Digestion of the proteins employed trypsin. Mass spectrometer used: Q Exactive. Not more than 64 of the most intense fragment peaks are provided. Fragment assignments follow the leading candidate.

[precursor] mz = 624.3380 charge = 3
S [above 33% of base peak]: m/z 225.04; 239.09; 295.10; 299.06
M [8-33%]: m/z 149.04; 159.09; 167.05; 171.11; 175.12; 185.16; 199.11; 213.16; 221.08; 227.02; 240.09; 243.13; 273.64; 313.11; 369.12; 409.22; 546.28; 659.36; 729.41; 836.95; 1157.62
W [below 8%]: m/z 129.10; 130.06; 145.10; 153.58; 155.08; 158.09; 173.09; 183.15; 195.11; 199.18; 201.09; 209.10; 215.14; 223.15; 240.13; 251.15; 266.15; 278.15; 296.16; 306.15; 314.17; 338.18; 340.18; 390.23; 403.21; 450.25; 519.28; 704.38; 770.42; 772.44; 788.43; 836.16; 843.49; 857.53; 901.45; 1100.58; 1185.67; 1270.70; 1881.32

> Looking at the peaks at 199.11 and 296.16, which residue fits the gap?
That is a gap of 97.05, so it matches proline (P) (residue mass 97.05).

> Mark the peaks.
y1 = 175.12; y2 = 338.18; y3 = 409.22; y4 = 546.28; y4++ = 273.64; y5 = 659.36; y6 = 772.44; y7 = 843.49; y10 = 1157.62; y11 = 1270.70; y12++ = 704.38; y14++ = 788.43; y15++ = 836.95; b2 = 199.11; b3 = 296.16; y1-NH3 = 158.09; b3-H2O = 278.15; a2 = 171.11; internal-PPA = 266.15; internal-PAH = 306.15; internal-PPAH = 403.21; imm W = 159.09

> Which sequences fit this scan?
TPPPAHLGAWALLHAYR - 0.99

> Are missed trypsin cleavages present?
The peptide contains none.

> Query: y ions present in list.
y1, y2, y3, y4, y5, y6, y7, y10, y11, y12, y14 and y15.

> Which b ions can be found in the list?
b2 and b3.